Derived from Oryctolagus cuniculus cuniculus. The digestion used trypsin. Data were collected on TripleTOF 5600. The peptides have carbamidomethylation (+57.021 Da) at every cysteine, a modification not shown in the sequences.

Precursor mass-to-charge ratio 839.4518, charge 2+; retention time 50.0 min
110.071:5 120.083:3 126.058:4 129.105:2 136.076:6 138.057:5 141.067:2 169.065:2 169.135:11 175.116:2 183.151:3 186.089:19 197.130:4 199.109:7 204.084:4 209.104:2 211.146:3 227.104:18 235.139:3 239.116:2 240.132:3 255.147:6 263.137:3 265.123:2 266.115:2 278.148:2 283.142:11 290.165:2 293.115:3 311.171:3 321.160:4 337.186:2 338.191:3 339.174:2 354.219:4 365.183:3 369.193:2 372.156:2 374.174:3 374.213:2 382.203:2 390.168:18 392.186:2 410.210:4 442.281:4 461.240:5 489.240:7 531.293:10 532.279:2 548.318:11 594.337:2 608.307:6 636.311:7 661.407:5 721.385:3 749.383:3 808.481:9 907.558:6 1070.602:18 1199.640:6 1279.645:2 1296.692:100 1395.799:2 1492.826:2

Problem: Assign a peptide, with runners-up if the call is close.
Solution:
1. ANPVPEYVFLPLYR 99%

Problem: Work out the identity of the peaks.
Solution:
175.116,y1 +R
548.318,y4 +PLY
661.407,y5 +L
808.481,y6 +F
1070.602,y8 +YV
1199.640,y9 +E
1296.692,y10 +P
1492.826,y12 +PV
186.089,b2 +AN
283.142,b3 +P
382.203,b4 +V
608.307,b6 +PE
321.160,y2-NH3
531.293,y4-NH3
266.115,b3-NH3
365.183,b4-NH3
255.147,a3
169.135,int. PV-CO
183.151,int. LP-CO
197.130,int. PV
199.109,int. PE-CO
211.146,int. LP
227.104,int. PE
263.137,int. YV
293.115,int. EY
311.171,int. NPV
372.156,int. PEY-H2O
390.168,int. PEY
410.210,int. YVF
749.383,int. PEYVFL
120.083,F immonium
136.076,Y immonium

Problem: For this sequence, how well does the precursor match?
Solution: The m/z should be 839.4536 in theory, so the error is -2.1 ppm.

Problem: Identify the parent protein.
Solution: Protein FAM161A (FAM161A, G1SDW1), residues 174 to 187.

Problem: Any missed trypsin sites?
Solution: Missed sites: 0.

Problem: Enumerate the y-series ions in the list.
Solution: y1, y4, y5, y6, y8, y9, y10 and y12.